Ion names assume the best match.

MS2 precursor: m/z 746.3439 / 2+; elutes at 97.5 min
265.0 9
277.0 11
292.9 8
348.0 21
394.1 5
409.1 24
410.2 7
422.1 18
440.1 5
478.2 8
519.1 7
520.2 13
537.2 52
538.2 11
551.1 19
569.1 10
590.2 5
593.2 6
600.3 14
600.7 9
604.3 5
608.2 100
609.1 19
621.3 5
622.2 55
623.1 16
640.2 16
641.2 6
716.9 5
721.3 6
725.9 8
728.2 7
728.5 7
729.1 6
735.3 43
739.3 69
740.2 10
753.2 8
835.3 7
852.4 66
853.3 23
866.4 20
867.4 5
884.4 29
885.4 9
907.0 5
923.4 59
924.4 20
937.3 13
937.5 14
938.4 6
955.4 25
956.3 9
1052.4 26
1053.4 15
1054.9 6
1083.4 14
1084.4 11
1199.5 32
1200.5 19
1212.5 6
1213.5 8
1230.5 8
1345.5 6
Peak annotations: 409.1 -> y3 | 537.2 -> y4 | 608.2 -> y5 | 739.3 -> y6 | 852.4 -> y7 | 923.4 -> y8 | 1052.4 -> y9 | 1199.5 -> y10 | 600.3 -> y10^2+ | 292.9 -> b2 | 440.1 -> b3 | 569.1 -> b4 | 640.2 -> b5 | 753.2 -> b6 | 884.4 -> b7 | 955.4 -> b8 | 1083.4 -> b9 | 1230.5 -> b10 | 1345.5 -> b11 | 519.1 -> y4-H2O | 520.2 -> y4-NH3 | 590.2 -> y5-H2O | 721.3 -> y6-H2O | 835.3 -> y7-NH3 | 422.1 -> b3-H2O | 551.1 -> b4-H2O | 622.2 -> b5-H2O | 735.3 -> b6-H2O | 866.4 -> b7-H2O | 937.3 -> b8-H2O | 1212.5 -> b10-H2O | 1213.5 -> b10-NH3 | 265.0 -> a2 | 410.2 -> y3 isotope | 538.2 -> y4 isotope | 609.1 -> y5 isotope | 623.1 -> b5-H2O isotope | 641.2 -> b5 isotope | 740.2 -> y6 isotope | 853.3 -> y7 isotope | 867.4 -> b7-H2O isotope | 885.4 -> b7 isotope | 924.4 -> y8 isotope | 956.3 -> b8 isotope | 1053.4 -> y9 isotope | 1084.4 -> b9 isotope | 1200.5 -> y10 isotope
Suggested sequence: EYFEALMAQFDK (very strong, 99%)
Mods: none; Molecular formula: C69H98N14O21S; Monoisotopic mass: 1490.6752 Da; Mass error: -1.3 ppm; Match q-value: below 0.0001; Neutral mass: 1490.673 Da; Order not fixed by the main ion series: E1-Y2

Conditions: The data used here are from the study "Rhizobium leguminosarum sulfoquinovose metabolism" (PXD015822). The sample originates from Rhizobium cf. leguminosarum. The protease used was trypsin. Instrument used: LTQ Orbitrap Elite. Fragmentation used: CID. Fragments were measured at unit resolution, so match them within 0.5 m/z.